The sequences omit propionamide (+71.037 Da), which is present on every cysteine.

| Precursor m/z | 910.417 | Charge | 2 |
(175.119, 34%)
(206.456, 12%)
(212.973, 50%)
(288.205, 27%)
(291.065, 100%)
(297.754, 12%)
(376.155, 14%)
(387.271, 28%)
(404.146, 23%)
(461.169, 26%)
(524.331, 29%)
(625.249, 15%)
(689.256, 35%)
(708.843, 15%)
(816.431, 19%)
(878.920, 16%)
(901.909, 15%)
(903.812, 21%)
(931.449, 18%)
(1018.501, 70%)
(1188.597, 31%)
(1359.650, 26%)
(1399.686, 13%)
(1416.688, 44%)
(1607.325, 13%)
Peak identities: y1 +R 175.12; y2 +I 288.21; y3 +V 387.27; y4 +H 524.33; y6 +EY 816.43; y7 +D 931.45; y8 +S 1018.50; y10 +GI 1188.60; y12 +GN 1359.65; y13 +G 1416.69; y13++ 708.84; b2 +(fo)-DM(ox) 291.07; b3 +L 404.15; b4 +G 461.17; b7 +GNG 689.26; a3 376.16; p-NH3++ 901.91
Ranked matches:
- (fo)-DM(ox)LGGNGISDEYHVIR 90%
PTMs: formylation on the N-terminus and oxidation on M2
Molecular formula: C76H118N22O28S
Theoretical neutral mass: 1818.8207 Da
Explained intensity: 78%
Protein's organism: Bos taurus
Observed mass: 1818.819 Da
Residues the ladder does not order: D1-M2, G5-N6, E11-Y12

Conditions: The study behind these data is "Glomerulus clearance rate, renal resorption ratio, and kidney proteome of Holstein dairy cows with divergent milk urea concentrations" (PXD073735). The sample was obtained from Bos taurus. Sample conditions: strain: German Holstein; material: kidney cortex and medulla; medium: total mixed ration, 15% crude protein. Enzyme used for proteolysis: trypsin. The mass spectrometer was Q Exactive HF.